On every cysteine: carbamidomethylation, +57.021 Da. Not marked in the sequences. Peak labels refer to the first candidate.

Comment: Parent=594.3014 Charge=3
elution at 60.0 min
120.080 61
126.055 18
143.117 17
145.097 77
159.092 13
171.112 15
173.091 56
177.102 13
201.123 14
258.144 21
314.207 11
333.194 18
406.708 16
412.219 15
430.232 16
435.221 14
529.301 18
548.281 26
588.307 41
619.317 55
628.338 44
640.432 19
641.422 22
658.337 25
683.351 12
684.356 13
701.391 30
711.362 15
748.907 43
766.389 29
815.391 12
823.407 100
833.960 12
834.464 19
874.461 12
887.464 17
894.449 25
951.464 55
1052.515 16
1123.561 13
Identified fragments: 120.080 [Imm-F]; 143.117 [internal GL-CO]; 145.097 [a2]; 159.092 [Imm-W]; 171.112 [internal GL]; 173.091 [b2]; 258.144 [internal SGL]; 333.194 [y2]; 412.219 [b5-H2O]; 430.232 [b5]; 529.301 [b6]; 548.281 [y4]; 588.307 [p-H2O^3]; 619.317 [y5]; 658.337 [b7]; 711.362 [b8-H2O]; 766.389 [y6]; 823.407 [y7]; 887.464 [b10]; 894.449 [y8]; 951.464 [y9]; 1052.515 [y10]; 1123.561 [y11]
Ranking:
#1 TASGLVEATGAGFANTWK, probability 99%
Chemical formula: C79H121N21O26 | Monoisotopic mass: 1779.8792 Da | Intensity explained: 70% | Backbone bonds with an ion: 12 of 17 | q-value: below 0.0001 | Source protein: Mucin-2 (MUC2, Q02817) | Organism: Homo sapiens

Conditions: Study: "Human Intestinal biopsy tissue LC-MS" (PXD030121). Source species: Homo sapiens. Conditions of this sample: material: colon biopsy tissue; clinical group: severe ulcerative colitis; treatment: none (no infliximab history). Cleaved with trypsin. Note that the data were acquired on Orbitrap Exploris 480 with HCD fragmentation.